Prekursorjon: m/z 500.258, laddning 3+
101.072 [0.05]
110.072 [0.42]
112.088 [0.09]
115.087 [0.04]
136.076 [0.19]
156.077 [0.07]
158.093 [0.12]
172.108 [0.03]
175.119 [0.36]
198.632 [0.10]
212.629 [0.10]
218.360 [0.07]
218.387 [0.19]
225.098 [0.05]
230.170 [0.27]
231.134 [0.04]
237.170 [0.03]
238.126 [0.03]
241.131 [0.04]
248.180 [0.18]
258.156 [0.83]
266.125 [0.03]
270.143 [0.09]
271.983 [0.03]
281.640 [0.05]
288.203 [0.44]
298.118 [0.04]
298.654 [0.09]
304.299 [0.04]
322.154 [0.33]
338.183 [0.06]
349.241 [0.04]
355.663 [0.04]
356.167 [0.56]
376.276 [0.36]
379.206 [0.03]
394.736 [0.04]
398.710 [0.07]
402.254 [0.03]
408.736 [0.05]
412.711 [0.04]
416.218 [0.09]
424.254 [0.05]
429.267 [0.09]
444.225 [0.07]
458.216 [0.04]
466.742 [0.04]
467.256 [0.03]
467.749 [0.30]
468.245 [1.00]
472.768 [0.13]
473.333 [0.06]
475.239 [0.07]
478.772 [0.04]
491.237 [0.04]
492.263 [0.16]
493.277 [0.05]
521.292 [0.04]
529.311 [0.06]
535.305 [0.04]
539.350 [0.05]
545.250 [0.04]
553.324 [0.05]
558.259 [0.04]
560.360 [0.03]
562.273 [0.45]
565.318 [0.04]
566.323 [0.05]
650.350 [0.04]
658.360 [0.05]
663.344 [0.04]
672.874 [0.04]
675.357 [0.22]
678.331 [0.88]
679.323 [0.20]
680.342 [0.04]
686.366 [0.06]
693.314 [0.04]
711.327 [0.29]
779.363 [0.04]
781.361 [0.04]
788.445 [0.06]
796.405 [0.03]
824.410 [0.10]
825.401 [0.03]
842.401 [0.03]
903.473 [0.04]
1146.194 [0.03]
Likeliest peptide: (+229.16)-GHDGDLISHYR (99%)
Molecular formula: C62[13C]4H100N19[15N]O20
Calculated mass: 1497.7527 Da
Protein: Ubiquitin carboxyl-terminal hydrolase 25 (Usp25, A0A8I5ZPF8)
Observed mass: 1497.752 Da
Assignments: {"b(5)++": 356.167, "y(4)+": 562.273, "immonium H": 110.072, "y(1)+": 175.119, "b(5)+": 711.327, "tag ion": 230.170, "y(5)+": 675.357, "immonium Y": 136.076, "y(1)-NH3+": 158.093, "b(6)+": 824.410, "b(2)++": 212.629, "b(4)++": 298.654, "b(3)++": 270.143, "immonium R-NH3": 112.088, "y(3)+": 475.239, "y(2)+": 338.183, "y(6)+": 788.445, "b(2)+": 424.254, "y(4)++": 281.640, "b(6)++": 412.711, "y(4)-NH3+": 545.250, "y(7)+": 903.473, "y(3)-NH3+": 458.216, "b(5)-H2O+": 693.314, "y(3)++": 238.126}

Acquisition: The sample analysed here came from Rattus norvegicus. Sample conditions: material: adenohypophysis; multiplexed conditions: negative control and GnRH (gonadorelin) treated. Proteins were digested with trypsin. Fragmentation by HCD; spectra measured on Q Exactive HF.